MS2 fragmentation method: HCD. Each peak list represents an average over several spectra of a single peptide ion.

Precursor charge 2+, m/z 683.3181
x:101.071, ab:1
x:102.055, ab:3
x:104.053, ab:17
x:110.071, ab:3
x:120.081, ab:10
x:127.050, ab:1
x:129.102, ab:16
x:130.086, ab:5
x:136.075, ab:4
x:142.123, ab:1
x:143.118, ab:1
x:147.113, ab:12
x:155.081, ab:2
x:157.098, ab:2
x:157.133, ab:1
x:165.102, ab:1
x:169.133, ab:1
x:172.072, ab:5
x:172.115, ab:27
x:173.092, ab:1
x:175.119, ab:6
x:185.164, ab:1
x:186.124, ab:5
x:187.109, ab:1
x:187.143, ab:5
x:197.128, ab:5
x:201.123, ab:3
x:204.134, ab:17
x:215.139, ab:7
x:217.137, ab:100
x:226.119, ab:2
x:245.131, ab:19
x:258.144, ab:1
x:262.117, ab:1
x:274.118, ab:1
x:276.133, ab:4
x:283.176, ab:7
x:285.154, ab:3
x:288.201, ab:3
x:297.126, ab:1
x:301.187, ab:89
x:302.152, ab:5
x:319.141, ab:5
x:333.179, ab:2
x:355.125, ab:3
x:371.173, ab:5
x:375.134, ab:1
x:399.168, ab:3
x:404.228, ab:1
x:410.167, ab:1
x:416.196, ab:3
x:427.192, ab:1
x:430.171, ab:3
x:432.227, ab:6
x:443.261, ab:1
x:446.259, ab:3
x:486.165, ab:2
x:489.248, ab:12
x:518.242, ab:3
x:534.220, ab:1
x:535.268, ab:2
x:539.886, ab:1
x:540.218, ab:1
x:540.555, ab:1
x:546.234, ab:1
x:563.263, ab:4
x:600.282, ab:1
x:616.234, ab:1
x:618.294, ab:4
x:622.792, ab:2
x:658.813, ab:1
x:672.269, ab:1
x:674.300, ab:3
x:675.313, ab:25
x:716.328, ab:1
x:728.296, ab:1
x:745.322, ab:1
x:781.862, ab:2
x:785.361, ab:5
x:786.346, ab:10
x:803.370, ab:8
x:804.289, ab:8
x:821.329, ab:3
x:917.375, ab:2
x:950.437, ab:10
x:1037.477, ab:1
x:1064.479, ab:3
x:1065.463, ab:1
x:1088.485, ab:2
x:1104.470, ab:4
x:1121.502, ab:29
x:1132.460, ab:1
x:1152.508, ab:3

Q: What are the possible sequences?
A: MIGNFQGEGMPGK
Estimated probability: 0.99

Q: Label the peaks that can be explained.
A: 217.137 is a2, 301.187 is y3, 1121.502 is y11, 675.313 is y7, 245.131 is b2, 104.053 is imm. M, 204.134 is y2, 129.102 is y1-H2O, 147.113 is y1, 489.248 is y5, 786.346 is y8-NH3, 120.081 is imm. F, 950.437 is y9, 803.370 is y8, 283.176 is y3-H2O, 432.227 is y4, 319.141 is int(GNF), 302.152 is b3, 130.086 is y1-NH3, 172.072 is int(GN), 186.124 is y2-H2O, 785.361 is y8-H2O, 1104.470 is y11-NH3, 618.294 is y6, 563.263 is b5, 276.133 is int(FQ), 1064.479 is y10, 285.154 is int(IGN), 102.055 is imm. E, 416.196 is b4, 399.168 is b4-NH3, 535.268 is a5, 155.081 is int(PG), 917.375 is b9-NH3, 262.117 is int(NF), 187.109 is y2-NH3, 101.071 is imm. Q, 375.134 is int(GEGM), 546.234 is b5-NH3, 600.282 is y6-H2O

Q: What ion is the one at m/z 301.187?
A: m/z 301.187 is assigned as y3, that is, the last 3 residues (PGK), charge 1+.

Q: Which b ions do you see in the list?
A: b2, b3, b4 and b5.

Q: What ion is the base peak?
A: m/z 217.137 is labelled a2, which refers to the first 2 residues (MI), charge 1+, minus CO.

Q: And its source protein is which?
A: Uronate isomerase (uxaC, P0A8G3), residues 362 to 374.